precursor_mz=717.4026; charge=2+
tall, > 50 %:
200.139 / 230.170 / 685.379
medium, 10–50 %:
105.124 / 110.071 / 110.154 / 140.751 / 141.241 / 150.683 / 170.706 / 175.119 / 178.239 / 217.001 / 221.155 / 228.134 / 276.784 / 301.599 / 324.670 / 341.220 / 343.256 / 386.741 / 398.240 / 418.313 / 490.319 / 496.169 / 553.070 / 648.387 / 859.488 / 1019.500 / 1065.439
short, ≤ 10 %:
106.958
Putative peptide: NIIGLQM(+15.99)GTNK(+229.16) [99%]
Elemental formula: C58[13C]4H109N16[15N]O19S
Error: -0.3 ppm
Explained intensity: 37%
Cleavages seen: 5 of 10
Protein's organism: Felis catus
Stretches of unproven order: N1-I2, L5-M7, G8-T9, N10-K11
Labelled peaks: 490.319 is y(2) +NK(+229.16); 648.387 is y(4) +GT; 228.134 is b(2) +NI; 341.220 is b(3) +I; 398.240 is b(4) +G; 859.488 is y(6)-CH4SO; 200.139 is a(2); 230.170 is cleaved tag

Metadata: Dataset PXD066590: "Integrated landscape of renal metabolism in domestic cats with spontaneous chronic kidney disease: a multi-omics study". Sample organism: Felis catus. The sample: material: kidney medulla. Proteins were subjected to digestion with trypsin. Recorded on Orbitrap Fusion Lumos.